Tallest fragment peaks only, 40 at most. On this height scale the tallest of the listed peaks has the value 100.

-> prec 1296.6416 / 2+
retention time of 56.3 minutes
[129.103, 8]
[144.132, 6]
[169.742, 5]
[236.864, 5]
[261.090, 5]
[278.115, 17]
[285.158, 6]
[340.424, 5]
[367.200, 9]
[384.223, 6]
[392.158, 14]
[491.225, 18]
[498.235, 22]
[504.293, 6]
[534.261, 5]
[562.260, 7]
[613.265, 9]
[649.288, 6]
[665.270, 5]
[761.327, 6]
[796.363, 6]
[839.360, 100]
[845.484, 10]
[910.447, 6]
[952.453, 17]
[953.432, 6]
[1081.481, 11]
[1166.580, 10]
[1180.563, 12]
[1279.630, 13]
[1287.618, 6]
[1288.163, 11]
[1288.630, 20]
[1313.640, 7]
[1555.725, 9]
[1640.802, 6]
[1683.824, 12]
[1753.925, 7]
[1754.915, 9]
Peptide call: NYNVASFIKEFVVEIPEDMGYK
Reliability: 0.99
Could also be: none found
Formula: C120H178N26O36S
Calculated mass: 2591.2618 Da
Error: +2.6 ppm
Explained intensity: 77%
Cleavages seen: 17 of 21
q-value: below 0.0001
Organism: Cellulophaga lytica
Precursor neutral mass: 2591.269 Da
Residues the ladder does not order: N1-Y2, P16-E17, G20-K22
Ion assignments:
- 839.360: y7
- 498.235: y4
- 491.225: b4
- 278.115: b2
- 952.453: y8
- 392.158: b3
- 1279.630: y11
- 1683.824: y14
- 1180.563: y10
- 1081.481: y9
- 1166.580: b10
- 1754.915: b15 M+1
- 613.265: y5
- 367.200: y3
- 1555.725: y13
- 129.103: y1-H2O
- 1753.925: b15
- 562.260: b5
- 1313.640: b11
- 1287.618: precursor-H2O++
- 285.158: int NVA
- 1640.802: b14
- 649.288: b6
- 796.363: b7
- 261.090: b2-NH3

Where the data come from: The study covers Cellulophaga lytica and Pseudosulfitobacter pseudonitzschiae. Cells harvested from RMAR agar plates, lysed in SDS/DTT buffer by sonication, digested using protein aggregation capture on microparticles; nano-LC (nLC1000) Orbitrap Exploris 480 data-dependent MS/MS, label-free quantification with MaxQuant. Sample details: material: cells from agar colonies; medium: RMAR agar (1.2% agar). Digestion of the proteins employed trypsin. The instrument in this experiment was Orbitrap Exploris 480; ions were fragmented by HCD.